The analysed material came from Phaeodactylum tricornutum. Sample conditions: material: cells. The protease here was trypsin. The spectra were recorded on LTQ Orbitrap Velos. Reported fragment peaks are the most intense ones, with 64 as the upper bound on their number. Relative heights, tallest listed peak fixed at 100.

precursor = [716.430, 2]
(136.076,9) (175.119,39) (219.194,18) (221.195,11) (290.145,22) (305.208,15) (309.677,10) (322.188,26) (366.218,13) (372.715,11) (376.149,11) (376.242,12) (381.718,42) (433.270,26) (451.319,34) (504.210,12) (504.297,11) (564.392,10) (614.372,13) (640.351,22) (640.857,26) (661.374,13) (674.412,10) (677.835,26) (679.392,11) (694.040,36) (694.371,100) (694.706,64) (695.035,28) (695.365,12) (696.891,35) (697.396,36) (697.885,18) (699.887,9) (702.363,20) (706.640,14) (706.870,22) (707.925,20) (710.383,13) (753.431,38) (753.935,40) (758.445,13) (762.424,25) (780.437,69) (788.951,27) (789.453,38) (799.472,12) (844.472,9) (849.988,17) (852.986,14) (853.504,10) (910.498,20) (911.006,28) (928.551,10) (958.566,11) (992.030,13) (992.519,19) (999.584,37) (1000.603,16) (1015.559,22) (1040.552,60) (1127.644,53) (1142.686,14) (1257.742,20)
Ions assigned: y1 +R = 175.119 | y2 +D = 290.145 | y6 = 758.445 | y8 +AV = 928.551 | y9 +A = 999.584 | b1 +[iTRAQ8plex]-Q = 433.270 | b4 +AAV = 674.412 | b8 = 1142.686 | b9 +D = 1257.742 | prec-NH3^2+ = 707.925
Potential peptides:
#1 [iTRAQ8plex]-QAAVLILEDR 90%
Explained intensity: 14%
Bond coverage: 5 of 9
From protein: ER membrane protein complex subunit 1 (PHATR_43900, B5Y4Q1)
Organism: Phaeodactylum tricornutum
Residues the ladder does not order: A3-V4, L5-E8